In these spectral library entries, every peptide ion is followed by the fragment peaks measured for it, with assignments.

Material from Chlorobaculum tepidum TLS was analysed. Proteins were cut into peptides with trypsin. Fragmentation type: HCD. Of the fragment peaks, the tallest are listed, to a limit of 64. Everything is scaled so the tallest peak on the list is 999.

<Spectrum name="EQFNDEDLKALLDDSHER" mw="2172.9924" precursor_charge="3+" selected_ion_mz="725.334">
<x>191.118 197.128 201.123 203.102 210.840 212.103 215.138 230.076 240.097 241.081 258.108 259.107 276.168 281.976 294.181 318.181 359.031 359.172 366.395 368.229 392.202 465.010 474.144 496.236 528.252 545.034 581.316 621.217 643.280 652.348 669.320 731.366 758.304 769.330 781.223 789.410 812.701 828.392 871.392 876.438 894.429 933.460 958.952 984.474 1002.084 1002.340 1002.443 1044.464 1055.511 1062.506 1133.540 1157.541 1183.608</x>
<int>179 126 225 126 116 322 141 137 563 163 206 143 131 155 409 336 133 242 139 149 228 165 175 189 565 170 197 169 401 176 254 179 783 198 182 152 160 233 784 157 164 633 279 469 204 186 222 413 999 486 470 233 391</int>
<label>"" "" "" "" "" "" "" "" "b2-H2O" "b2-NH3" "b2" "" "" "" "" "" "" "" "" "" "" "" "int. NDED" "" "y4" "" "" "" "y5" "" "" "" "y6" "" "" "" "" "y14++" "y7" "" "" "" "y16++" "y8" "" "" "" "" "y9" "" "" "" "y10"</label>
</Spectrum>
P(correct): 90%

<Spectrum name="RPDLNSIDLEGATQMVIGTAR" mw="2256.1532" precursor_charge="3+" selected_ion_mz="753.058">
<x>199.180 200.139 201.123 212.103 213.087 215.139 227.175 229.118 229.129 230.113 240.134 243.134 246.156 254.162 258.108 284.124 298.139 325.187 347.203 353.218 369.188 387.198 404.225 429.236 456.232 517.310 577.298 596.314 605.805 616.378 632.285 665.333 682.847 683.347 688.356 719.374 747.418 768.437 796.431 821.418 858.452 875.476 902.506 911.457 976.526 1024.540 1047.562 1056.059 1086.569 1102.687 1104.584 1125.589 1135.573 1153.584 1199.553 1210.604 1215.623 1233.631 1253.640 1263.560 1281.641 1364.663 1461.729 1510.732</x>
<int>258 56 154 117 70 115 100 89 53 89 63 160 54 54 47 59 65 68 53 47 107 47 491 67 123 448 108 103 75 480 54 62 48 241 51 54 620 121 130 128 77 344 53 999 352 240 100 50 75 48 369 74 60 266 72 221 58 107 106 98 179 53 48 60</int>
<label>"" "" "int. SI" "int. TQ-H2O" "int. PD" "int. LE-CO" "" "int. DL" "y2-NH3" "int. TQ" "" "int. LE" "y2" "b2" "int. EGA" "" "" "" "y3" "" "b3" "y4-NH3" "y4" "y8-H2O++" "b8++" "y5" "b10++" "b5" "b11++" "y6" "" "b6-H2O" "b13-H2O++" "b6" "" "" "y7" "a7" "b7" "" "y8-NH3" "y8" "" "b8" "y9" "b9" "y10" "" "y11-H2O" "" "y11" "a10" "b10-H2O" "b10" "" "b11" "y12-H2O" "y12" "a12" "" "b12" "" "y14" ""</label>
</Spectrum>
P(correct): 99%

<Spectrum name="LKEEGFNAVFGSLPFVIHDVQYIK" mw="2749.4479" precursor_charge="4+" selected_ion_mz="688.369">
<x>197.128 199.180 201.123 205.097 217.133 219.112 219.149 229.118 233.165 240.134 245.128 247.144 260.197 261.159 274.118 292.129 342.202 344.196 359.209 377.217 387.201 391.197 405.213 409.705 423.259 429.286 431.226 445.224 457.281 480.219 480.761 501.206 557.817 575.283 594.344 630.251 648.261 650.389 679.877 686.349 704.361 709.365 736.420 756.367 765.413 776.357 779.931 808.441 818.404 861.442 871.430 872.421 881.980 889.440 902.471 936.492 988.509 1015.555 1099.556 1114.621 1212.638 1261.688 1340.702 1358.745</x>
<int>82 109 71 205 217 84 100 118 100 81 402 78 102 72 226 438 125 369 102 121 108 75 82 120 93 79 107 161 108 85 90 94 86 94 71 93 91 134 999 80 97 153 125 159 221 97 106 340 230 77 77 153 277 674 558 213 229 524 156 210 145 170 87 735</int>
<label>"" "" "int. SL" "int. GF" "int. PF-CO" "" "int. VF-CO" "" "" "" "int. PF" "int. VF" "y2" "" "" "int. QY" "" "int. PFV" "" "" "" "int. VQY" "int. QYI" "b7++" "y3" "" "" "b8++" "int. LPFV" "int. HDVQ" "" "" "y9++" "" "" "" "" "y5" "y11++" "b6-H2O" "b6" "int. PFVIHD" "y12++" "" "y6" "" "y13++" "y14++" "b7" "a8" "b8-H2O" "b8-NH3" "y15++" "b8" "y7" "" "b9" "y8" "" "y9" "" "y10" "" "y11"</label>
</Spectrum>
P(correct): 99%

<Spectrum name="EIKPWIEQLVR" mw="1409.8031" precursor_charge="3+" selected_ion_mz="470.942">
<x>185.165 197.128 198.128 210.127 213.159 215.139 226.155 240.097 242.149 243.133 249.163 254.149 256.144 257.161 258.108 268.167 274.187 284.123 284.139 304.681 318.678 338.712 351.238 353.182 353.218 357.177 361.224 367.234 370.243 371.191 385.238 387.271 397.224 407.229 412.234 421.281 450.271 464.249 466.302 467.299 480.295 494.276 497.321 498.304 515.330 520.800 525.320 539.296 553.315 607.363 608.355 609.338 620.379 626.362 636.350 644.372 654.361 721.438 749.434 753.448 757.458 943.536 1002.085 1040.590</x>
<int>53 198 60 37 63 218 38 110 50 36 63 43 137 124 110 36 296 47 387 319 72 76 34 79 81 46 40 49 68 37 109 434 114 34 192 44 71 46 63 50 55 63 100 255 729 62 56 64 88 42 131 103 40 356 712 999 109 102 172 36 118 56 36 69</int>
<label>"int. LV-CO" "" "" "" "int. LV" "a2" "int. KP" "int. EQ-H2O" "int. QL" "b2" "" "" "int. PW-CO" "y2-NH3" "int. EQ" "" "y2" "" "int. PW" "" "b5-H2O++" "" "" "int. IEQ-H2O" "b3-H2O" "" "" "" "y3-NH3" "int. IEQ" "" "y3" "int. PWI" "" "int. KPW" "" "b4-H2O" "" "" "" "" "" "y4-H2O" "y4-NH3" "y4" "y8++" "int. IKPW" "" "" "" "" "" "" "y5-H2O" "b5-H2O" "y5" "b5" "" "b6-H2O" "" "y6" "y7" "" "y8"</label>
</Spectrum>
P(correct): 99%

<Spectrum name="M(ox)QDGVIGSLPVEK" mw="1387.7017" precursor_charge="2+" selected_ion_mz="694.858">
<x>195.076 197.128 201.123 211.181 212.103 239.175 239.212 240.134 244.093 249.123 258.145 259.075 267.207 272.124 276.101 276.155 277.119 282.072 283.144 326.171 327.130 339.166 352.258 355.162 356.091 357.177 374.102 375.223 381.250 383.156 384.152 391.129 410.167 411.224 448.150 451.266 454.266 472.277 482.262 484.184 501.213 510.293 512.182 519.223 524.308 547.217 566.255 585.360 672.394 676.326 729.414 777.373 815.472 842.497 902.904 903.409 903.507 989.541 990.535 998.586 1076.562 1077.570 1113.614 1224.643</x>
<int>49 84 41 77 88 122 137 77 72 90 215 105 106 42 190 221 39 58 167 136 57 39 39 48 38 43 42 40 87 50 51 110 51 122 132 38 83 999 37 38 47 188 40 185 100 115 58 102 47 63 554 60 67 447 46 58 49 37 70 155 67 196 204 58</int>
<label>"" "int. PV" "int. SL" "" "b2-CH4SO" "" "" "" "int. QD" "" "y2-H2O" "b2-NH3" "" "int. DGV" "b2" "y2" "" "" "" "int. PVE" "b3-CH4SO" "" "" "" "" "" "b3-NH3" "y3" "" "" "b4-CH4SO" "b3" "" "" "b4" "" "y4-H2O" "y4" "" "" "" "" "" "a5" "" "b5" "" "y5" "y6" "" "y7" "" "" "y8" "" "" "" "" "" "y10" "" "" "y11" "y12-NH3"</label>
</Spectrum>
P(correct): 99%

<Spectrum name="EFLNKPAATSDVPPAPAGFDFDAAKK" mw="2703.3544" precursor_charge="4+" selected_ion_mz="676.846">
<x>195.112 200.140 226.119 231.112 243.145 249.123 249.160 259.107 263.069 263.103 266.150 275.208 277.118 303.215 304.114 339.204 376.153 417.282 477.913 488.214 491.261 525.233 532.310 543.239 561.271 583.795 653.343 667.841 671.335 679.377 688.865 695.345 716.367 723.352 750.309 753.356 765.388 785.378 794.404 808.428 853.454 876.938 879.460 898.460 980.472 993.514 998.497 1002.377 1015.450 1069.526 1130.528 1150.597 1156.565 1157.551 1166.585 1174.575 1237.630 1238.622 1303.341 1306.690 1334.676 1335.673 1431.699 1938.991</x>
<int>81 66 82 115 89 312 179 67 63 88 286 87 140 94 61 89 83 141 89 72 131 92 100 153 62 339 64 130 95 125 61 304 999 75 79 145 70 122 91 124 66 72 59 102 69 98 159 74 148 91 59 63 272 219 339 146 85 124 64 76 103 106 74 70</int>
<label>"int. PP" "int. AK" "int. PAG" "" "int. NK" "a2" "" "b2-H2O" "" "int. FD" "int. PPA" "y2" "b2" "" "int. TSD" "" "" "y4" "y14+++" "int. PAGFD" "int. PPAPAG" "" "y5" "int. PAATSD" "" "y11++" "" "y13++" "" "y6" "" "" "y14++" "" "" "" "" "" "y7" "" "b8-H2O" "" "" "" "" "" "y9" "" "" "y10" "" "" "b11-H2O" "b11-NH3" "y11" "b11" "y12" "" "" "" "y13" "y13 isotope" "" ""</label>
</Spectrum>
P(correct): 99%